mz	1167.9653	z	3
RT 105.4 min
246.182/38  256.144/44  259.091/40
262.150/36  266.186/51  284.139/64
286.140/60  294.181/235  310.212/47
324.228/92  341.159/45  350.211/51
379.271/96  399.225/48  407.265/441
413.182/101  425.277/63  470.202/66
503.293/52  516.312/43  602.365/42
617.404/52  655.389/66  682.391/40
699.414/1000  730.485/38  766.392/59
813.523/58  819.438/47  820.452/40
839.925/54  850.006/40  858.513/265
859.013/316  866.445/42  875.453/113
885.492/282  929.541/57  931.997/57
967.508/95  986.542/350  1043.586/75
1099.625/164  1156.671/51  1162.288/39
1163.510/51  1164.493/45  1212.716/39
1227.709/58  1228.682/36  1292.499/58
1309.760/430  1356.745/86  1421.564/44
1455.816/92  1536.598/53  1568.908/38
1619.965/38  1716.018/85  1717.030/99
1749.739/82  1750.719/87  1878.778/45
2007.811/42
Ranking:
#1 DGLILTSRGPGTSFEFALAIVEALNGKEVAAQVK	90%
Chemical formula: C157H257N41O49
Calculated monoisotopic mass: 3500.8879 Da
Precursor error: -3.9 ppm
Explained intensity: 17%
Backbone bonds with an ion: 15 of 33
Protein match: Parkinson disease protein 7 (PARK7, Q99497)
Location: 149-182
Peak labels: y2 (246.182) | b3 (286.140) | b4 (399.225) | y5 (516.312) | b15^2 (766.392) | b16^2 (839.925) | b17-H2O^2 (866.445) | b17^2 (875.453) | y9 (929.541) | b18^2 (931.997) | b19^2 (967.508) | y10 (1043.586) | y11 (1156.671) | precursor-NH3^3 (1162.288) | y12 (1227.709) | y13 (1356.745) | y14 (1455.816) | y15 (1568.908)
Further peaks fit a co-eluting peptide: STETVERDNMEEDNVEESEEEGPWEPPVLPILTWPVLQSR/4 at m/z 1167.30, with y2 (262.150) | y4 (503.293) | y5 (602.365) | y6 (699.414) | y7 (885.492) | y8 (986.542) | y9 (1099.625) | y10 (1212.716) | y11 (1309.760) | y15 (1716.018) | b16 (1878.778) | b17 (2007.811)

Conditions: Taxon: Homo sapiens. Sample details: strain: HEK293; material: cell lysate; extract: GFP-Trap affinity pull-down. Proteolytic enzyme: trypsin. Spectra were acquired by HCD fragmentation; the instrument was Q Exactive HF-X.